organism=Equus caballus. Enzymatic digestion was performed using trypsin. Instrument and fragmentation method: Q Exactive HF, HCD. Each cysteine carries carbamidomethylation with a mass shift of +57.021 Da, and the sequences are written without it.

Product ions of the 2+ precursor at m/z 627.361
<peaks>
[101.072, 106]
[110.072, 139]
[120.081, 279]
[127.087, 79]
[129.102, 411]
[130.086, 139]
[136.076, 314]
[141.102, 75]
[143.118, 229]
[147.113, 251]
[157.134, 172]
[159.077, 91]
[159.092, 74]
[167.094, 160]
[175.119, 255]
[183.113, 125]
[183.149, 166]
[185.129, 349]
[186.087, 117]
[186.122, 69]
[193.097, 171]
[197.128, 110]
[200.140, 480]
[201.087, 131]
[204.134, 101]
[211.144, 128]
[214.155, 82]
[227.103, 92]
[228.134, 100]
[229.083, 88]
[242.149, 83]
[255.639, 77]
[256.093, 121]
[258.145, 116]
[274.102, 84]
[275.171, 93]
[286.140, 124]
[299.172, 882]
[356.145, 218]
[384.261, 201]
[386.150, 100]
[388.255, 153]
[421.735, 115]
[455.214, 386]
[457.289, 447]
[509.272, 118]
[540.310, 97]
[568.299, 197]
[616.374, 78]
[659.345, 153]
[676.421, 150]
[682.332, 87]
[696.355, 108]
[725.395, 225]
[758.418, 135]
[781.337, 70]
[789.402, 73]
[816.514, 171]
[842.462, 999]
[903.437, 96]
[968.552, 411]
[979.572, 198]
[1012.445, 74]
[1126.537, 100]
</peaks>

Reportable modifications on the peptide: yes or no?
None.

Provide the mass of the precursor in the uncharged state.
A neutral mass of 1252.707 Da follows from (m/z − 1.00728) × 2.

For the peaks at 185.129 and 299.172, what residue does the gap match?
The distance between the peaks is 114.043, which fits the residue mass of asparagine (N), 114.043.

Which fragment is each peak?
147.113 y1 +K; 275.171 y2 +Q; 388.255 y3 +I; 842.462 y7; 421.735 y7 2+; 185.129 b2 +LA; 299.172 b3 +N; 129.102 y1-H2O; 130.086 y1-NH3; 258.145 y2-NH3; 157.134 a2; 356.145 internal-PEE; 455.214 internal-PEEV; 568.299 internal-PEEVI; 696.355 internal-PEEVIQ; 101.072 immonium Q

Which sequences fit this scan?
LANIPEEVIQK - 99%

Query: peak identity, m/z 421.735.
m/z 421.735 is assigned as y7 2+, that is, the last 7 residues (PEEVIQK), charge 2+.

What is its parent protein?
DNA mismatch repair protein (MSH6, A0A3Q2ID12), residues 1346 to 1356.

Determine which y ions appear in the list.
y1, y2, y3 and y7.